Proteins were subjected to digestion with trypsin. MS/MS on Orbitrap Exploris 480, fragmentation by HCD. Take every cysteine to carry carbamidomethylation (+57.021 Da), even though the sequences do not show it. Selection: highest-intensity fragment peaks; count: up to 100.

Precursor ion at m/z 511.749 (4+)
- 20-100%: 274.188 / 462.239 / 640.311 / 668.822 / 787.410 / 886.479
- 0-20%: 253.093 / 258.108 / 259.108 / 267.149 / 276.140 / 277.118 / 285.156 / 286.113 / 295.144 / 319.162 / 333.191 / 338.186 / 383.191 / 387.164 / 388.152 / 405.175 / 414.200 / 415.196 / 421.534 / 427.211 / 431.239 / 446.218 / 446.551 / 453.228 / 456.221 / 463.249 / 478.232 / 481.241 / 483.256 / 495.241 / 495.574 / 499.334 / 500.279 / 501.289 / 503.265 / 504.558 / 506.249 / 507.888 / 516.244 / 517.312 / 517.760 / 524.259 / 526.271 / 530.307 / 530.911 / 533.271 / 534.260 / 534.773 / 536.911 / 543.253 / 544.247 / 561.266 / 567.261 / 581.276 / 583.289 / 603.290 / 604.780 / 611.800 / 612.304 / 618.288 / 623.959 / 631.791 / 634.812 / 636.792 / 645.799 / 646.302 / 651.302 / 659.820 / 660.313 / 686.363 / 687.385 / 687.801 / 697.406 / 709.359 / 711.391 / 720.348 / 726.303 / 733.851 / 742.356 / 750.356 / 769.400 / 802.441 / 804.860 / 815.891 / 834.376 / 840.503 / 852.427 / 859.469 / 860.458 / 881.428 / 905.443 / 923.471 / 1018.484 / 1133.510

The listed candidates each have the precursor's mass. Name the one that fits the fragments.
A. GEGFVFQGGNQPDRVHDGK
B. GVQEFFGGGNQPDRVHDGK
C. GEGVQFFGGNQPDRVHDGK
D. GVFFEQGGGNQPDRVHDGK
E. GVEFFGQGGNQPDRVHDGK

Which one? B, GVQEFFGGGNQPDRVHDGK. Series b and y, matched ions: 11 for A, 19 for B, 12 for C, 13 for D and 11 for E.

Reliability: 0.90
Interpreted peaks:
- y(7)³⁺, 276.140
- b(3), 285.156
- internal GGGN, 286.113
- y(3), 319.162
- internal QEF-H2O, 387.164
- internal QEF, 405.175
- b(4), 414.200
- y(12)³⁺, 427.211
- y(13)³⁺, 446.218
- y(13)³⁺ 13C, 446.551
- y(4), 456.221
- y(8)²⁺, 462.239
- y(14)³⁺, 495.241
- y(14)³⁺ 13C, 495.574
- y(9)-NH3²⁺, 517.760
- y(9)²⁺, 526.271
- a(5), 533.271
- b(5)-H2O, 543.253
- b(5), 561.266
- y(10)²⁺, 583.289
- y(11)-NH3²⁺, 603.290
- y(11)²⁺, 611.800
- y(11)²⁺ 13C, 612.304
- y(12)²⁺, 640.311
- y(13)-H2O²⁺, 659.820
- y(13)-NH3²⁺, 660.313
- y(13)²⁺, 668.822
- y(6), 711.391
- internal PDRVHD, 720.348
- y(14)²⁺, 742.356
- y(15)²⁺, 815.891
- y(8), 923.471
Likely interfering peptide: HVTWPEVR, charge 2, m/z 512.27; its peaks: y(2) 274.188, b(4) 524.259, y(5) 686.363, b(6) 750.356, y(6) 787.410, y(7) 886.479